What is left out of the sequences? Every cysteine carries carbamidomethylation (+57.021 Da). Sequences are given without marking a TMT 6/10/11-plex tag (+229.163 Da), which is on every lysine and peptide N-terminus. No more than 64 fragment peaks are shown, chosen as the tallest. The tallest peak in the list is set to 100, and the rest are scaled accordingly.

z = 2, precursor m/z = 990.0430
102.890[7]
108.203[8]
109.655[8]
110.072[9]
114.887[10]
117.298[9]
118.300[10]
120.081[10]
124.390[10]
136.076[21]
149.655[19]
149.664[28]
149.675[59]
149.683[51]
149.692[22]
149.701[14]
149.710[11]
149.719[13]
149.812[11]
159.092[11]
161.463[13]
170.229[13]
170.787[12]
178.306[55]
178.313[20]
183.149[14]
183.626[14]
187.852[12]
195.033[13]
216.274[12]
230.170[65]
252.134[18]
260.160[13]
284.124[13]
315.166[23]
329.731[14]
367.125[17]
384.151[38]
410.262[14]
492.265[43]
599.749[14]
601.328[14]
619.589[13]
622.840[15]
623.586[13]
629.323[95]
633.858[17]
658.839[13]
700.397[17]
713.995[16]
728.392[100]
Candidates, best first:
1) FDHVPLATPNGDILIQ 30%
2) another sequence or form 70%
Observed mass: 1978.071 Da
Peak labels:
- 110.072: imm H
- 120.081: imm F
- 230.170: cleaved tag
- 260.160: y(2)
- 384.151: int(PNGD)
- 492.265: b(2)
- 601.328: a(3)
- 629.323: b(3)
- 700.397: a(4)
- 728.392: b(4)

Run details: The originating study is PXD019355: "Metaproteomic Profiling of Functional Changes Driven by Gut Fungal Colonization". The sample originates from Mus musculus. Experimental condition: material: jejunal tissue. Digestion: trypsin. The instrument was Orbitrap Fusion Lumos, and the fragmentation method was HCD.